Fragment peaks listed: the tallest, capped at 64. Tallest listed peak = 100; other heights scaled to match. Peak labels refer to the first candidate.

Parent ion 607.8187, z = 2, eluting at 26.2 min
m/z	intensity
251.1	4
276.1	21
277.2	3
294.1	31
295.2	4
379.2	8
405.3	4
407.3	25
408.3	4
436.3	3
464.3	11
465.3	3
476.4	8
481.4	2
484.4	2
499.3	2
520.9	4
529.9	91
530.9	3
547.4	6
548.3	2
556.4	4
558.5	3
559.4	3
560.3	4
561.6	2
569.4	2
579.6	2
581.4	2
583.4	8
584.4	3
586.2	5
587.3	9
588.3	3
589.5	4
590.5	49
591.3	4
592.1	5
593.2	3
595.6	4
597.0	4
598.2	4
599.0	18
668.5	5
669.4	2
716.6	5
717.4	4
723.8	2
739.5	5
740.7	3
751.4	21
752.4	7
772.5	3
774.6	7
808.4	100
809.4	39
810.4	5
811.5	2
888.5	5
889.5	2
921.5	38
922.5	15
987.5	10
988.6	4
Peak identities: 405.3 y3; 476.4 y4; 547.4 y5; 751.4 y7; 808.4 y8; 921.5 y9; 529.9 y10(2+); 294.1 b3; 407.3 b4; 464.3 b5; 668.5 b7; 739.5 b8; 587.3 y6-NH3; 276.1 b3-H2O; 379.2 a4; 436.3 a5; 583.4 a6; 599.0 precursor-H2O(2+); 408.3 b4 iso1; 465.3 b5 iso1; 548.3 y5 iso1; 588.3 y6-NH3 iso1; 669.4 b7 iso1; 740.7 b8 iso1; 752.4 y7 iso1; 809.4 y8 iso1; 922.5 y9 iso1
Best match: GVHLGFGAATER
Probability correct: 99%
Mods: none; Molecular formula: C53H83N17O16; Intensity explained: 73%; Bond coverage: 7 of 11; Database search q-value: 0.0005; Order not fixed by the main ion series: G1-V2, F6-G7, T10-R12

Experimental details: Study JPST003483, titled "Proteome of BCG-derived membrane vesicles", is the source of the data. Material from Mycobacterium tuberculosis variant bovis BCG was analysed. The protease here was trypsin. The instrument was LTQ Orbitrap Velos Pro. Fragment masses are of low resolution, good to about 0.5 m/z.